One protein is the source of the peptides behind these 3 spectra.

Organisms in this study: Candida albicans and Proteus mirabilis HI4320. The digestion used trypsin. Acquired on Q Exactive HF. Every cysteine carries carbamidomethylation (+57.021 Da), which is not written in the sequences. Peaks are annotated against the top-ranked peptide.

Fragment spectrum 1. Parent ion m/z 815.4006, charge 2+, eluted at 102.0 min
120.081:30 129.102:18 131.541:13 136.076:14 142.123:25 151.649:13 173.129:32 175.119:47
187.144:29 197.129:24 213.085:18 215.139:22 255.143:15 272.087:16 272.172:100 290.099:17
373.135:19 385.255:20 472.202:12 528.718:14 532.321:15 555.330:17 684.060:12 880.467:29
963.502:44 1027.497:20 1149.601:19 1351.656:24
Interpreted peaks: [(175.119, "y1"), (272.172, "y2"), (385.255, "y3"), (532.321, "y4"), (880.467, "y7"), (1027.497, "y8"), (215.139, "b2"), (255.143, "y2-NH3"), (963.502, "y8-CH4SO"), (1149.601, "y10-CH4SO"), (1351.656, "y12-CH4SO"), (197.129, "b2-H2O"), (187.144, "a2"), (272.087, "int(SDS-H2O)"), (290.099, "int(SDS)"), (120.081, "Imm-F")]
Peptide call: ITSDSVM(+15.99)NSFFIPR
Confidence in the match: confident
Close rivals: none close

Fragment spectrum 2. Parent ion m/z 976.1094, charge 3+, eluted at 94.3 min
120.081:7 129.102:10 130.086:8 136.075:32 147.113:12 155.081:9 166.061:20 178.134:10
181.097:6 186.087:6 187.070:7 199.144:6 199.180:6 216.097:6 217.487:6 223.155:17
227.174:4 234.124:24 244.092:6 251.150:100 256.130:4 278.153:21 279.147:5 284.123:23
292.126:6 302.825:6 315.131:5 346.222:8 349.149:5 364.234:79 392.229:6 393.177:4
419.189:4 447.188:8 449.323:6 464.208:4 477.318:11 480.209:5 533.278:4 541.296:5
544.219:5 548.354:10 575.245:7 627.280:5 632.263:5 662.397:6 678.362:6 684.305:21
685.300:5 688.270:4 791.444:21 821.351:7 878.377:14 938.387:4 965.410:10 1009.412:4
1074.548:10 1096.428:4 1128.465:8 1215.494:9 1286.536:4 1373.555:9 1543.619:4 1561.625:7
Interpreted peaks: [(147.113, "y1"), (278.153, "y2"), (393.177, "y3"), (480.209, "y4"), (627.280, "y5"), (684.305, "y6"), (821.351, "y7"), (878.377, "y8"), (965.410, "y9"), (1128.465, "y10"), (1215.494, "y11"), (1286.536, "y12"), (1373.555, "y13"), (1561.625, "y15"), (251.150, "b2"), (364.234, "b3"), (477.318, "b4"), (548.354, "b5"), (662.397, "b6"), (791.444, "b7"), (1074.548, "b10"), (129.102, "y1-H2O"), (130.086, "y1-NH3"), (1543.619, "y15-H2O"), (346.222, "b3-H2O"), (223.155, "a2"), (449.323, "a4"), (155.081, "int(PG)"), (186.087, "int(AN)"), (187.070, "int(GE)"), (199.180, "int(LI-CO)"), (216.097, "int(NE-CO)"), (227.174, "int(LI)"), (244.092, "int(NE)"), (284.123, "int(EPG)"), (292.126, "int(YQ)"), (315.131, "int(ANE)"), (349.149, "int(YQG)"), (447.188, "int(PGEY)"), (575.245, "int(PGEYQ)"), (632.263, "int(PGEYQG)"), (120.081, "Imm-F"), (136.075, "Imm-Y")]
Peptide call: LHLIANEPGEYQGMSASYSGHGFSDMK
Confidence in the match: confident
Close rivals: none close

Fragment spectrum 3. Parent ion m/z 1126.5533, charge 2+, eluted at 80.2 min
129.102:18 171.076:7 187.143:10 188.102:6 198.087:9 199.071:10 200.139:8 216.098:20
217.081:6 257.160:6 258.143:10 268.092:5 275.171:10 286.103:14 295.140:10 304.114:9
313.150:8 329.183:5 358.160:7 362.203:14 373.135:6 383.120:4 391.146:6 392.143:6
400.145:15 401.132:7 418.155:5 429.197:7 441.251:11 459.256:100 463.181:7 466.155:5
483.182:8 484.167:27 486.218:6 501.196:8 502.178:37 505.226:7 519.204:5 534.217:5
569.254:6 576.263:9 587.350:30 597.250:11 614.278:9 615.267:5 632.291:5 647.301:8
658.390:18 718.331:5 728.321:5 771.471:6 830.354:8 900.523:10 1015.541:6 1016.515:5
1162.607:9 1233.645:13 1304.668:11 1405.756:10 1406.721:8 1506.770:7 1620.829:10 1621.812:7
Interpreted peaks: [(275.171, "y2"), (362.203, "y3"), (459.256, "y4"), (587.350, "y5"), (658.390, "y6"), (771.471, "y7"), (900.523, "y8"), (1015.541, "y9"), (1162.607, "y10"), (1233.645, "y11"), (1304.668, "y12"), (1506.770, "y14"), (1620.829, "y15"), (216.098, "b2"), (418.155, "b4"), (519.204, "b5"), (632.291, "b6"), (129.102, "y1-H2O"), (257.160, "y2-H2O"), (258.143, "y2-NH3"), (441.251, "y4-H2O"), (198.087, "b2-H2O"), (199.071, "b2-NH3"), (286.103, "b3-NH3"), (400.145, "b4-H2O"), (401.132, "b4-NH3"), (501.196, "b5-H2O"), (502.178, "b5-NH3"), (614.278, "b6-H2O"), (615.267, "b6-NH3"), (728.321, "b7-H2O"), (830.354, "b8-NH3"), (188.102, "a2"), (200.139, "int(AK)"), (217.081, "int(DT)"), (295.140, "int(PSQ-H2O)"), (304.114, "int(SDT)"), (313.150, "int(PSQ)"), (329.183, "int(TLN)"), (358.160, "int(DEL)"), (391.146, "int(SSDT)"), (392.143, "int(FDE)"), (429.197, "int(DELA)"), (463.181, "int(AFDE)"), (505.226, "int(FDEL)")]
Peptide call: QSSDTLNTTAAFDELAKPSQK
Confidence in the match: confident
Close rivals: none close

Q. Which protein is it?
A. Ubiquinol oxidase subunit 2 (cyoA, B4EU46, Proteus mirabilis).

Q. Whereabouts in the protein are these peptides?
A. ITSDSVMNSFFIPR (165-178), LHLIANEPGEYQGMSASYSGHGFSDMK (193-219), QSSDTLNTTAAFDELAKPSQK (240-260).

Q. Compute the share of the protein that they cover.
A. 62/316 residues (20%).